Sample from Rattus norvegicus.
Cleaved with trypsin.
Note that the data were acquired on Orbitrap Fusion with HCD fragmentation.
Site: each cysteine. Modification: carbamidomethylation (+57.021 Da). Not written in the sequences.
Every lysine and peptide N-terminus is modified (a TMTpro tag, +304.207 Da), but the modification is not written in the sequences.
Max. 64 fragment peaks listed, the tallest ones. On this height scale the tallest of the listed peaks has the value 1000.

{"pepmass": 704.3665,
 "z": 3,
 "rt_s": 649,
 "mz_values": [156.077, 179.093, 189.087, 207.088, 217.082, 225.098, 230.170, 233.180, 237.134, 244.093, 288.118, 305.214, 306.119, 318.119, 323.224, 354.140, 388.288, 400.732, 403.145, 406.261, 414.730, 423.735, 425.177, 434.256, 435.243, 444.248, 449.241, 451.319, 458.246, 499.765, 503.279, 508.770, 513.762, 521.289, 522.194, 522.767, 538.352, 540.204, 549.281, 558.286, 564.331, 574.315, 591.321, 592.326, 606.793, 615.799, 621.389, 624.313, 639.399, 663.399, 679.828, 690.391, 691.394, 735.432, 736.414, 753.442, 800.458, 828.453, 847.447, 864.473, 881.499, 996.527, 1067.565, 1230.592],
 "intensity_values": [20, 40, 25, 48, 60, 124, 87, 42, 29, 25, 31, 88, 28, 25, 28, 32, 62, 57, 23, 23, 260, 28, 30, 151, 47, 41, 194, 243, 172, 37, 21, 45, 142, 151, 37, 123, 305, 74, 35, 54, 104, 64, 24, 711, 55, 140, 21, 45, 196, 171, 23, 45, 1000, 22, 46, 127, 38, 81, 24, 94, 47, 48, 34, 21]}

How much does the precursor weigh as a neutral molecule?
The m/z less the proton mass (1.00728), all multiplied by 3, is 2110.078 Da.

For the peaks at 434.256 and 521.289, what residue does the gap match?
Gap 87.033: serine (S), residue mass 87.032.

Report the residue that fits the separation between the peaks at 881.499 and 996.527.
The gap comes to 115.028. The residue that fits is aspartate (D), residue mass 115.027.

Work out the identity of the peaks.
451.32: y1
538.35: y2
639.40: y3
753.44: y4
881.50: y5
996.53: y6
1067.57: y7
434.26: b1
521.29: b2
592.33: b3
691.39: b4
828.45: b5
414.73: b5²⁺
458.25: b6²⁺
522.77: b7²⁺
558.29: b8²⁺
1230.59: b9
615.80: b9²⁺
679.83: b10²⁺
621.39: y3-H2O
735.43: y4-H2O
736.41: y4-NH3
864.47: y5-NH3
503.28: b2-H2O
574.32: b3-H2O
449.24: b6-H2O²⁺
513.76: b7-H2O²⁺
549.28: b8-H2O²⁺
606.79: b9-H2O²⁺
406.26: a1
564.33: a3
663.40: a4
800.46: a5
189.09: int(TS)
207.09: int(HS-H2O)
217.08: int(SE)
225.10: int(HS)
237.13: int(VH)
244.09: int(DQ)
288.12: int(SEA)
354.14: int(HSE)
403.15: int(SEAD)
425.18: int(HSEA)
305.21: cleaved tag

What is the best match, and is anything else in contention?
  ESAVHSEADQNTSK (very strong, 99%)

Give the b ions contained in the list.
b1, b2, b3, b4, b5, b6, b7, b8, b9 and b10.

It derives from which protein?
Ribosome quality control complex subunit NEMF (Nemf, A0A8I6A9M7), residues 838 to 851 (shared; other genes: 2).

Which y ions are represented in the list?
y1, y2, y3, y4, y5, y6 and y7.